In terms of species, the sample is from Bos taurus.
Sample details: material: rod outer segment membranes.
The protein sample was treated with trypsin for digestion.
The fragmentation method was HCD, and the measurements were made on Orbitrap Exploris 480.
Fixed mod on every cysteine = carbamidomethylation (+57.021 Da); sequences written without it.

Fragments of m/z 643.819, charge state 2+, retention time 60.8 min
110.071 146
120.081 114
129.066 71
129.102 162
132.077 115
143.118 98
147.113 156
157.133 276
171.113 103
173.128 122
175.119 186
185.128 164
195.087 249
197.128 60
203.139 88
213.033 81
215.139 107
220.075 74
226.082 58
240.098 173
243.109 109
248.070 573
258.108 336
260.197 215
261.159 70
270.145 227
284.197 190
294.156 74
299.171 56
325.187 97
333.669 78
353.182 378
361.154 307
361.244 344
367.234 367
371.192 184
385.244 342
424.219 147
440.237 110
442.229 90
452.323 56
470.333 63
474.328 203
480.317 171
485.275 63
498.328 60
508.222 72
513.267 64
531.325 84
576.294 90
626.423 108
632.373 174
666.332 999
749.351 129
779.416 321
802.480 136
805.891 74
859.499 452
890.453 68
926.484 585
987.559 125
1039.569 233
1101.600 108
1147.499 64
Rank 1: SCIFLPEHAGR
Confidence: 99%
Modifications: only the fixed ones | Backbone bonds with an ion: 6 of 10 | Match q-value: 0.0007 | Organism: Bos taurus | Specificity: one end was not made by the enzyme | Stretches of unproven order: S1-C2, P6-E7, H8-G10
Identified fragments:
110.071 146 Imm-H
120.081 114 Imm-F
129.066 71 ?
129.102 162 ?
132.077 115 ?
143.118 98 ?
147.113 156 ?
157.133 276 ?
171.113 103 ?
173.128 122 ?
175.119 186 y(1)
185.128 164 ?
195.087 249 ?
197.128 60 ?
203.139 88 ?
213.033 81 ?
215.139 107 ?
220.075 74 a(2)
226.082 58 ?
240.098 173 ?
243.109 109 ?
248.070 573 b(2)
258.108 336 ?
260.197 215 ?
261.159 70 ?
270.145 227 ?
284.197 190 ?
294.156 74 ?
299.171 56 ?
325.187 97 ?
333.669 78 y(6)²⁺
353.182 378 ?
361.154 307 b(3)
361.244 344 ?
367.234 367 ?
371.192 184 ?
385.244 342 ?
424.219 147 ?
440.237 110 y(4)
442.229 90 ?
452.323 56 ?
470.333 63 ?
474.328 203 ?
480.317 171 ?
485.275 63 ?
498.328 60 ?
508.222 72 b(4)
513.267 64 ?
531.325 84 ?
576.294 90 ?
626.423 108 ?
632.373 174 ?
666.332 999 y(6)
749.351 129 ?
779.416 321 y(7)
802.480 136 ?
805.891 74 ?
859.499 452 ?
890.453 68 ?
926.484 585 y(8)
987.559 125 ?
1039.569 233 y(9)
1101.600 108 ?
1147.499 64 ?